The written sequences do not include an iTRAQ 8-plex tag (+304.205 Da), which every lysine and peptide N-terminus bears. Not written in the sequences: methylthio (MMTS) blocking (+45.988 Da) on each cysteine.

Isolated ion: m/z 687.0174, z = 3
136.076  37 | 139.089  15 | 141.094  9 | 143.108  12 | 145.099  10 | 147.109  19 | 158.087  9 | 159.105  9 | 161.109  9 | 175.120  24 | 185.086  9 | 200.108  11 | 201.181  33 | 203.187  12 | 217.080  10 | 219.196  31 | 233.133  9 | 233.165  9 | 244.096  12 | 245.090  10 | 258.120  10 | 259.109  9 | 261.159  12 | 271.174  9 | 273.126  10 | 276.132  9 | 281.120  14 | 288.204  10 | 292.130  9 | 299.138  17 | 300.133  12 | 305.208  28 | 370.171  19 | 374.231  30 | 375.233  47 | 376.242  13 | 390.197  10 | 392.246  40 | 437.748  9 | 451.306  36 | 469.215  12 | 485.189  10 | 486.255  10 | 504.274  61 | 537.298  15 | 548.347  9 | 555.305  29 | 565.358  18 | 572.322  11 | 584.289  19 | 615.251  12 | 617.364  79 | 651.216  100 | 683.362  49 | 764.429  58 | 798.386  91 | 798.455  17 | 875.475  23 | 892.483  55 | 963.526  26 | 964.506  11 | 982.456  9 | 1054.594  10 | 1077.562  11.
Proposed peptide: SYQDPSNAQFLESIR
Confidence: almost certain, 99%
Other contenders: none found
Theoretical neutral mass: 2058.0325 Da; Bond coverage: 13 of 14
Fragment assignments:
798.386 → b4
617.364 → y5
504.274 → y4
764.429 → y6
892.483 → y7
683.362 → b3
375.233 → y3
392.246 → b1
136.076 → immonium Y
555.305 → b2
963.526 → y8
175.120 → y1
875.475 → y7-NH3
370.171 → PSNA internal
537.298 → b2-H2O
261.159 → FL internal
1077.562 → y9
217.080 → ES internal
288.204 → y2
437.748 → y7-H2O²⁺
292.130 → YQ internal
233.165 → FL-CO internal
271.174 → y2-NH3
276.132 → QF internal

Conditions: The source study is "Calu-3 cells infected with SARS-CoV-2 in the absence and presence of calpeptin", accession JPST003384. organism=Homo sapiens. Conditions of this sample: strain: Calu-3; material: cells. The enzyme used for digestion was trypsin. Measurements were performed with TripleTOF 5600 as the instrument.